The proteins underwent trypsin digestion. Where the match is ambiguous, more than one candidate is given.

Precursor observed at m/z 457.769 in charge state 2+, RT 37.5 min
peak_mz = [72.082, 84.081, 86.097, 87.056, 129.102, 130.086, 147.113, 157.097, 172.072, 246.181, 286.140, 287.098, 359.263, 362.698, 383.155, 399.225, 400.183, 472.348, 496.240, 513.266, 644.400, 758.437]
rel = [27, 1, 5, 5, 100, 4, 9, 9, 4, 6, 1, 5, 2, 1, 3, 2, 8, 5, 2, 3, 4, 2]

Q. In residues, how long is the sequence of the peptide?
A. 9 residues.

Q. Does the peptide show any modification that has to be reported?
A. No, none.

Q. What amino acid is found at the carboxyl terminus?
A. K (lysine).

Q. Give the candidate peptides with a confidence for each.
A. GVNGDLIVK - 0.99

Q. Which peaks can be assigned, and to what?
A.
72.082: V immonium
84.081: K-NH3 immonium
86.097: L/I immonium
87.056: N immonium
129.102: a2+
130.086: y1-NH3+
147.113: y1+
157.097: b2+
172.072: internal NG
246.181: y2+
286.140: internal GDL
287.098: internal NGD
359.263: y3+
399.225: internal GDLI
400.183: internal NGDL
472.348: y4+
644.400: y6+
758.437: y7+

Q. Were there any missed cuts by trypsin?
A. None present.

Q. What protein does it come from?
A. S-ribosylhomocysteine lyase (luxS, O24931, Helicobacter pylori), residues 31 to 39.